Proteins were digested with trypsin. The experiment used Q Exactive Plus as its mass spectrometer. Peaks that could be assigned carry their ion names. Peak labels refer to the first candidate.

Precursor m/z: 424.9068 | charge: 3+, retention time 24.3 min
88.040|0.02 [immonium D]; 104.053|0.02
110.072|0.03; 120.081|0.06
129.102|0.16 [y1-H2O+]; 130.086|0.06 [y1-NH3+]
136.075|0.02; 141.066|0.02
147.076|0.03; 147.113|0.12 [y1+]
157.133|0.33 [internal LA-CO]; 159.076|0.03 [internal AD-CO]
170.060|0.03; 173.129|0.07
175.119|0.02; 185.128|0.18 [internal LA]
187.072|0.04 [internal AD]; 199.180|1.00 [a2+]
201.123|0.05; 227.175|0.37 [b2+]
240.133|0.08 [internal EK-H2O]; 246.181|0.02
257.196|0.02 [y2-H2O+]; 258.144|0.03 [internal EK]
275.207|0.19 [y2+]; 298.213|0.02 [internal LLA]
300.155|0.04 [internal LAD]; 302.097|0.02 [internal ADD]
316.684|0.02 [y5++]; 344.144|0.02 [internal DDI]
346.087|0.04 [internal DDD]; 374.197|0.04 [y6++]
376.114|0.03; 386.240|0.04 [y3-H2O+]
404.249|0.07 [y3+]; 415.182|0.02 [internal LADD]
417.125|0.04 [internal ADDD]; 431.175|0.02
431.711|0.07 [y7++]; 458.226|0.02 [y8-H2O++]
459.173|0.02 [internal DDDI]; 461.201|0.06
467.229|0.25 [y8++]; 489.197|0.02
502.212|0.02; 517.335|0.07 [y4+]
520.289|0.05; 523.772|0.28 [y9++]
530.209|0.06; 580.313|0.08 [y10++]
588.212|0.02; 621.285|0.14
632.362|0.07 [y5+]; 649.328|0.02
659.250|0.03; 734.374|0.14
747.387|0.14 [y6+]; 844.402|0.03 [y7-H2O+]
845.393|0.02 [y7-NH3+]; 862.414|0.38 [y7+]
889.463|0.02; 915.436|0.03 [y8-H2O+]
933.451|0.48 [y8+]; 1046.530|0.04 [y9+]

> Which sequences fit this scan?
1. ILLADDDIEKK, probability 0.99

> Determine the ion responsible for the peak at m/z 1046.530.
m/z 1046.530 = y9+; the last 9 residues (LADDDIEKK), charge 1+.